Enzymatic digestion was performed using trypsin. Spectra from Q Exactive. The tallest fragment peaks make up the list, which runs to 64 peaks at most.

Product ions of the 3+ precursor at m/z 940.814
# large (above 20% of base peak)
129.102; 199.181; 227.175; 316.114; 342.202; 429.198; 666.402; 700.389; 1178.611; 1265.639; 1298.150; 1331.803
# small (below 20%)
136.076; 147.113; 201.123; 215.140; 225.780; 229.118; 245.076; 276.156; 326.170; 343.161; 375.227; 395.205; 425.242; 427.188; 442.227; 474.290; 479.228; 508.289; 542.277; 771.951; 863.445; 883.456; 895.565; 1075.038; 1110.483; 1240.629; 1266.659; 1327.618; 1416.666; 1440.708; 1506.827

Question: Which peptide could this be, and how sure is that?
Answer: ILDEALQC(+57.02)IEELKSPAFYPEVVEK
Assignment confidence: high

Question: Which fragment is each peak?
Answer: 147.113 -> y1 | 276.156 -> y2 | 375.227 -> y3 | 474.290 -> y4 | 700.389 -> y6 | 863.445 -> y7 | 1178.611 -> y10 | 1265.639 -> y11 | 1506.827 -> y13 | 227.175 -> b2 | 342.202 -> b3 | 542.277 -> b5 | 129.102 -> y1-H2O | 1075.038 -> y18-NH3++ | 199.181 -> a2 | 201.123 -> internal-LD-CO | 229.118 -> internal-LD | 245.076 -> internal-DE | 316.114 -> internal-DEA | 326.170 -> internal-PEV | 425.242 -> internal-PEVV | 429.198 -> internal-LDEA | 442.227 -> internal-EALQ | 479.228 -> internal-PAFY | 136.076 -> imm. Y